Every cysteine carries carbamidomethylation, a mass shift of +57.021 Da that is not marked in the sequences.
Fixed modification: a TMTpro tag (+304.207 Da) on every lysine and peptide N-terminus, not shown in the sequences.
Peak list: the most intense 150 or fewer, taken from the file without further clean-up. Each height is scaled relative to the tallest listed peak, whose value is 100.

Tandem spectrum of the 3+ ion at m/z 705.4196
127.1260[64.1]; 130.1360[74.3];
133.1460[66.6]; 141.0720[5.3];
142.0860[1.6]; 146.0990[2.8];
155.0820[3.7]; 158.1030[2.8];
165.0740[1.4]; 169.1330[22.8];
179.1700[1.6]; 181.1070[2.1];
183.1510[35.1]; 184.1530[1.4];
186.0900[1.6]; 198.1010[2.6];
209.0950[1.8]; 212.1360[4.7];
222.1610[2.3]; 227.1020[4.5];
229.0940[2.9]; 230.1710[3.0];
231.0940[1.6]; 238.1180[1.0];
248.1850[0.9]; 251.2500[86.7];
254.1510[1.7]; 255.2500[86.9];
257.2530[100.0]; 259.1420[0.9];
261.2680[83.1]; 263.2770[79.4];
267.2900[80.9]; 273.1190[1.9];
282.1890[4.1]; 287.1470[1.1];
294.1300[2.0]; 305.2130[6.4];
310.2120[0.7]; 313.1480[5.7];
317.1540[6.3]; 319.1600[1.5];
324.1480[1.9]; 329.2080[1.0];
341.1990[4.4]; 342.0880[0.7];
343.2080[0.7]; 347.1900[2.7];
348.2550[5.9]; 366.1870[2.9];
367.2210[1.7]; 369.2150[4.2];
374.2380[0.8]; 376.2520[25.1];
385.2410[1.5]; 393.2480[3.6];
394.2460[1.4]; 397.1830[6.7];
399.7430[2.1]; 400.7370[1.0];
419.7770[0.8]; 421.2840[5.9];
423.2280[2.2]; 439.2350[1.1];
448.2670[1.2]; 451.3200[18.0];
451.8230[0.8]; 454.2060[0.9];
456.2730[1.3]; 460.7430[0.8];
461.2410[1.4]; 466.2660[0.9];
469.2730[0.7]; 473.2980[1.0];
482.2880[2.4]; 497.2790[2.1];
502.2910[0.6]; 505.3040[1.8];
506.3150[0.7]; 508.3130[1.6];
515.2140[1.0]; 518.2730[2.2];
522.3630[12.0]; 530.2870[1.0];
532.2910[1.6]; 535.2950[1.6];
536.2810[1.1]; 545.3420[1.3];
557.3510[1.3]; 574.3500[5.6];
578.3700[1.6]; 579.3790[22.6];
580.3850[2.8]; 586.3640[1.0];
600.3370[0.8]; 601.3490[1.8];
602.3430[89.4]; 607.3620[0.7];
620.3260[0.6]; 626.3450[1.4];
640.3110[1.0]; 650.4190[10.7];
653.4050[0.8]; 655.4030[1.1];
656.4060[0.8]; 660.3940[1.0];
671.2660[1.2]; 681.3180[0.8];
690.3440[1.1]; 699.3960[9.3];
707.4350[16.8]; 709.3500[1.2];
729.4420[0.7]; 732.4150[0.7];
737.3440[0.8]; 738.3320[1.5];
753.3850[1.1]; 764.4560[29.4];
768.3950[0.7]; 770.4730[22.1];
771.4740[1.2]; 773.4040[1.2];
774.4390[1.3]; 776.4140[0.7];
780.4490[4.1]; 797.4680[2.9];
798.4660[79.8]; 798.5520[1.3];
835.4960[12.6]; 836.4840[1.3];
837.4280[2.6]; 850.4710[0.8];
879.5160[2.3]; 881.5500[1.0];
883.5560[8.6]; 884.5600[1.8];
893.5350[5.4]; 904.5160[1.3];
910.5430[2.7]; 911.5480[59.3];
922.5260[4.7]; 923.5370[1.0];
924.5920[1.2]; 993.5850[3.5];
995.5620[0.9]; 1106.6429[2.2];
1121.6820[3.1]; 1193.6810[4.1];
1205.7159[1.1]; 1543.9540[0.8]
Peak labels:
| m/z | ion |
|---|---|
| 451.3200 | y1+ |
| 522.3630 | y2+ |
| 579.3790 | y3+ |
| 650.4190 | y4+ |
| 707.4350 | y5+ |
| 764.4560 | y6+ |
| 835.4960 | y7+ |
| 922.5260 | y8+ |
| 497.2790 | y9++ |
| 1106.6429 | y10+ |
| 376.2520 | b1+ |
| 473.2980 | b2+ |
| 602.3430 | b3+ |
| 699.3960 | b4+ |
| 798.4660 | b5+ |
| 911.5480 | b6+ |
| 1121.6820 | b8+ |
| 904.5160 | y8-H2O+ |
| 780.4490 | b5-H2O+ |
| 893.5350 | b6-H2O+ |
| 348.2550 | a1+ |
| 574.3500 | a3+ |
| 770.4730 | a5+ |
| 883.5560 | a6+ |
| 273.1190 | internal SAGG |
| 310.2120 | internal PVL |
| 369.2150 | internal PLAS |
| 305.2130 | tag ion |
| 127.1260 | reporter ion |
| 130.1360 | reporter ion |
| 133.1460 | reporter ion |
| 580.3850 | y3+ 13C |
| 771.4740 | a5+ 13C |
| 884.5600 | a6+ 13C |
| 923.5370 | y8+ 13C |
First choice: APEPVLPLASAGGAGAK 0.99
Modifications: only the fixed ones
Formula: C83[13C]14H162N20[15N]4O27
Monoisotopic mass: 2113.2392 Da
Mass error: -1.1 ppm
Backbone bonds with an ion: 16 of 16
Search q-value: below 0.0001
Observed mass: 2113.237 Da
Order taken from the database: none

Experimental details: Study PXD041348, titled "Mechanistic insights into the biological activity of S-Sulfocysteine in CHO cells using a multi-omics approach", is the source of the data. The specimen is from Cricetulus griseus. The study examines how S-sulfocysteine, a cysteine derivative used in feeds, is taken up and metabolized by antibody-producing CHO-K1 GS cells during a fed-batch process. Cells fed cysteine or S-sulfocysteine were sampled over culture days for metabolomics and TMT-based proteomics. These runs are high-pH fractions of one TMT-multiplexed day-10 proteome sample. Sample conditions: run type: fraction series; strain: CHO-K1 GS; material: cells; extract: tryptic peptides, high pH reversed-phase fraction; fraction: fraction 3. Enzyme: trypsin. Measured on timsTOF Pro.